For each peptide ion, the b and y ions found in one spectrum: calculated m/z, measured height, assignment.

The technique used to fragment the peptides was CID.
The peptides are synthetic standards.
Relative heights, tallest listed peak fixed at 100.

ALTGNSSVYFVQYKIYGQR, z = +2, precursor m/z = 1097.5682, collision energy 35
343.20	1	b(4)
360.20	6	y(3)
457.24	2	b(5)
523.26	34	y(4)
544.27	4	b(6)
631.30	3	b(7)
636.35	35	y(5)
651.35	1	y(10) 2+
730.37	4	b(8)
732.89	3	y(11) 2+
764.44	30	y(6)
782.42	3	y(12) 2+
825.94	6	y(13) 2+
836.44	2	b(15) 2+
869.45	15	y(14) 2+
893.44	5	b(9)
917.97	7	b(16) 2+
926.47	11	y(15) 2+
927.50	46	y(7)
946.48	5	b(17) 2+
954.98	30	y(16) 2+
1010.51	4	b(18) 2+
1040.50	6	b(10)
1055.56	73	y(8)
1062.05	15	y(18) 2+
1139.57	9	b(11)
1154.63	48	y(9)
1267.63	4	b(12)
1301.70	67	y(10)
1430.70	8	b(13)
1464.76	100	y(11)
1558.79	6	b(14)
1563.83	23	y(12)
1650.86	18	y(13)
1671.87	26	b(15)
1737.90	7	y(14)
1834.94	9	b(16)
1851.94	2	y(15)
1891.96	2	b(17)

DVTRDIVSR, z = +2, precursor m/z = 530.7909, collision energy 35
175.12	5	y(1)
215.10	2	b(2)
262.15	3	y(2)
294.14	1	b(5) 2+
295.17	1	y(5) 2+
316.15	1	b(3)
350.68	1	b(6) 2+
361.22	3	y(3)
373.22	2	y(6) 2+
400.22	1	b(7) 2+
423.74	5	y(7) 2+
472.25	6	b(4)
473.28	100	y(8) 2+
474.30	27	y(4)
587.28	23	b(5)
589.33	10	y(5)
700.36	4	b(6)
745.43	1	y(6)
799.43	10	b(7)
846.48	1	y(7)
886.46	7	b(8)
945.55	1	y(8)

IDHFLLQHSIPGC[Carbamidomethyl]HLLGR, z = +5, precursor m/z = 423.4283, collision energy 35
173.12	1	y(3) 2+
175.12	1	y(1)
199.13	1	y(5) 3+
229.66	1	y(4) 2+
232.14	2	y(2)
252.47	1	y(6) 3+
257.13	1	b(4) 2+
271.48	1	y(7) 3+
298.19	1	y(5) 2+
303.83	22	y(8) 3+
313.67	3	b(5) 2+
335.52	4	b(8) 3+
341.52	1	y(9) 3+
345.22	9	y(3)
364.53	23	b(9) 3+
366.18	5	b(3)
370.21	2	b(6) 2+
370.53	2	y(10) 3+
378.20	2	y(6) 2+
402.22	6	b(10) 3+
406.71	5	y(7) 2+
416.22	4	y(11) 3+
434.24	1	b(7) 2+
434.57	1	b(11) 3+
453.58	8	b(12) 3+
458.31	4	y(4)
458.91	4	y(12) 3+
496.60	100	y(13) 3+
502.77	6	b(8) 2+
506.92	2	b(13) 3+
511.78	7	y(9) 2+
513.25	13	b(4)
546.29	26	b(9) 2+
552.61	2	b(14) 3+
555.30	4	y(10) 2+
583.32	2	y(15) 3+
590.30	1	b(15) 3+
595.37	3	y(5)
602.83	2	b(10) 2+
623.83	2	y(11) 2+
626.33	3	b(5)
647.01	1	b(17) 3+
651.35	1	b(11) 2+
739.41	1	b(6)
744.40	1	y(13) 2+
755.40	1	y(6)
759.88	1	b(13) 2+
812.42	1	y(7)
867.47	1	b(7)
874.47	1	y(15) 2+
909.47	1	y(8)
943.00	1	y(16) 2+
1000.52	1	y(17) 2+
1022.56	1	y(9)
1091.56	1	b(9)

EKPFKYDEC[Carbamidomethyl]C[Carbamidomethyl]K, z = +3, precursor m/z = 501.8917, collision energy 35
147.11	1	y(1)
258.14	1	b(2)
307.14	1	y(2)
355.20	1	b(3)
356.13	1	y(5) 2+
437.66	3	y(6) 2+
454.73	1	b(7) 2+
467.17	2	y(3)
519.25	1	b(8) 2+
575.24	1	y(8) 2+
596.22	5	y(4)
623.77	100	y(9) 2+
630.36	1	b(5)
679.28	2	b(10) 2+
711.24	1	y(5)
874.31	1	y(6)
908.45	1	b(7)
1002.40	1	y(7)

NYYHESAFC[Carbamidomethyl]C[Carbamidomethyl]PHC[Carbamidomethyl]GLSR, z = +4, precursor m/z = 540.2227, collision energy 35
175.12	1	y(1)
188.12	1	y(3) 2+
262.15	1	y(2)
276.14	1	y(7) 3+
278.11	6	b(2)
289.62	1	b(4) 2+
329.48	1	y(8) 3+
354.14	1	b(5) 2+
365.18	1	y(6) 2+
375.24	1	y(3)
382.82	4	y(9) 3+
397.66	1	b(6) 2+
413.70	5	y(7) 2+
431.85	13	y(10) 3+
432.26	13	y(4)
433.18	3	b(7) 2+
441.18	1	b(3)
455.53	2	y(11) 3+
484.54	3	y(12) 3+
493.72	7	y(8) 2+
506.71	2	b(8) 2+
522.87	3	b(12) 3+
527.55	4	y(13) 3+
573.73	19	y(9) 2+
576.21	1	b(13) 3+
578.24	1	b(4)
592.29	2	y(5)
595.22	1	b(14) 3+
627.59	100	y(15) 3+
632.91	1	b(15) 3+
647.27	18	y(10) 2+
661.92	1	b(16) 3+
666.74	1	b(10) 2+
681.95	12	y(16) 3+
682.79	14	y(11) 2+
707.28	1	b(5)
715.27	1	b(11) 2+
726.30	3	y(12) 2+
729.35	1	y(6)
783.80	1	b(12) 2+
790.82	1	y(13) 2+
794.31	1	b(6)
826.40	1	y(7)
859.35	1	y(14) 2+
863.81	1	b(13) 2+
865.35	2	b(7)
892.32	1	b(14) 2+
940.88	1	y(15) 2+
986.43	1	y(8)
1012.42	1	b(8)
1022.42	1	y(16) 2+
1146.46	1	y(9)
1172.45	1	b(9)